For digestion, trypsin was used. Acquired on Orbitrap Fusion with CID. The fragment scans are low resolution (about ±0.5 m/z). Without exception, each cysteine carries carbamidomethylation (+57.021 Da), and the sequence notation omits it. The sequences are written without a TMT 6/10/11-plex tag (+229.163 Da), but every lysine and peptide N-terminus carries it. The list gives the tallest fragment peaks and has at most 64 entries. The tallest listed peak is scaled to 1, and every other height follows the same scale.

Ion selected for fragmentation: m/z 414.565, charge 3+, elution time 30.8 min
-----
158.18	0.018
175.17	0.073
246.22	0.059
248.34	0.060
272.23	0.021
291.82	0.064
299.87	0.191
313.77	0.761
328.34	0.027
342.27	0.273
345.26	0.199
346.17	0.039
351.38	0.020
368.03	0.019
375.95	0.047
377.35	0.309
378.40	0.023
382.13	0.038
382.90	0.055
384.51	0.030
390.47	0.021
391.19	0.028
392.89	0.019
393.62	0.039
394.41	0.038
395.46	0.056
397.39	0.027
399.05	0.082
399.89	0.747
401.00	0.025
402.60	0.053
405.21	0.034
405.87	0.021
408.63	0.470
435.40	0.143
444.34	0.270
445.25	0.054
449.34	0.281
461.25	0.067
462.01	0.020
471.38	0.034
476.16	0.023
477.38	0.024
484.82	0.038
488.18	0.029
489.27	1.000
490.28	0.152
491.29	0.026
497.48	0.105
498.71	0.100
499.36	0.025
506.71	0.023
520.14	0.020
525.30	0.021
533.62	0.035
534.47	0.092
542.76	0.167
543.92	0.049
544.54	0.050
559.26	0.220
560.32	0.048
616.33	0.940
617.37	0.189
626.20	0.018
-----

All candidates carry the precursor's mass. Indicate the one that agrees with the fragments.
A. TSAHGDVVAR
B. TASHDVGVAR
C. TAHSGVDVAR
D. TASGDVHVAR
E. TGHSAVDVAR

TSAHGDVVAR, listed as A. Matched b and y ions: 15 for A, 12 for B, 12 for C, 9 for D and 9 for E.

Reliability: 99%
Annotated peaks:
ion	m/z
b_3	489.27
y_6	616.33
b_4++	313.77
b_6++	399.89
p-H2O+++	408.63
y_7++	377.35
b_7++	449.34
b_5++	342.27
y_4	444.34
y_5	559.26
y_3	345.26
y_6-H2O++	299.87
y_6 M+1	617.37
b_3 M+1	490.28
b_9++	534.47
y_1	175.17
y_2	246.22
y_4 M+1	445.25
y_5 M+1	560.32